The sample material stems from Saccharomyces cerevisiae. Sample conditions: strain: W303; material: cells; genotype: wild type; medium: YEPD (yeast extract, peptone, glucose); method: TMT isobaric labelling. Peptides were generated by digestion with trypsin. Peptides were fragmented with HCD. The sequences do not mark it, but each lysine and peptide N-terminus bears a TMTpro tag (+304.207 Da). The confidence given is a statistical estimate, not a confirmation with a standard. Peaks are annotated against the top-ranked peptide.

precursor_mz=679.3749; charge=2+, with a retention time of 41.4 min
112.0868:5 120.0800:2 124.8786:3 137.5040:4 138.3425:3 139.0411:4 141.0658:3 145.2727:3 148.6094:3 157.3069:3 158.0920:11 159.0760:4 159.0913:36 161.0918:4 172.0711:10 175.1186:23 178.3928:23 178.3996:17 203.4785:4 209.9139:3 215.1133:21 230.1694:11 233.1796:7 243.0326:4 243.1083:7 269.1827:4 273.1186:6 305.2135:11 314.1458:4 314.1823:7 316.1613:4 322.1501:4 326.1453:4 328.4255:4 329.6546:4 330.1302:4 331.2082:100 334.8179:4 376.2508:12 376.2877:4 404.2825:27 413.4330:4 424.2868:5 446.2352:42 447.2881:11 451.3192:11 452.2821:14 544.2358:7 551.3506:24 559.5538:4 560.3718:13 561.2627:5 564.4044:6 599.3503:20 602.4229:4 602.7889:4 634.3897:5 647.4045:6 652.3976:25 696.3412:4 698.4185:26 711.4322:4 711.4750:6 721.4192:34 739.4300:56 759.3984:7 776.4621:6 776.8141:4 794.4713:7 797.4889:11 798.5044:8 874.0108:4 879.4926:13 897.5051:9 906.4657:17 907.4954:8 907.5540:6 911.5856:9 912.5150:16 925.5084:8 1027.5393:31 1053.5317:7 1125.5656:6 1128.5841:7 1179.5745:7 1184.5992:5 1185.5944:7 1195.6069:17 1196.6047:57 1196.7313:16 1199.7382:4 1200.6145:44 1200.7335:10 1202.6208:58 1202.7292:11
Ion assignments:
mz,ion
175.1186,y1 +R
331.2082,y3 +VG
446.2352,y4 +D
561.2627,y5 +D
759.3984,y7 +VV
906.4657,y8 +F
452.2821,b1 +F
599.3503,b2 +F
698.4185,b3 +V
797.4889,b4 +V
912.5150,b5 +D
1027.5393,b6 +D
158.0920,y1-NH3
215.1133,y2-NH3
314.1823,y3-NH3
544.2358,y5-NH3
424.2868,a1
330.1302,int(VDD)
112.0868,R-NH3 immonium
120.0800,F immonium
305.2135,whole tag
Match: FFVVDDVGR (99%)
Formula: C57[13C]7H97N13[15N]2O17 | Theoretical neutral mass: 1356.7362 Da | Matched intensity: 33% | Cleavages seen: 7 of 8 | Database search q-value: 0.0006 | Protein's organism: Saccharomyces cerevisiae | Neutral mass: 1356.735 Da | Residues the ladder does not order: V7-G8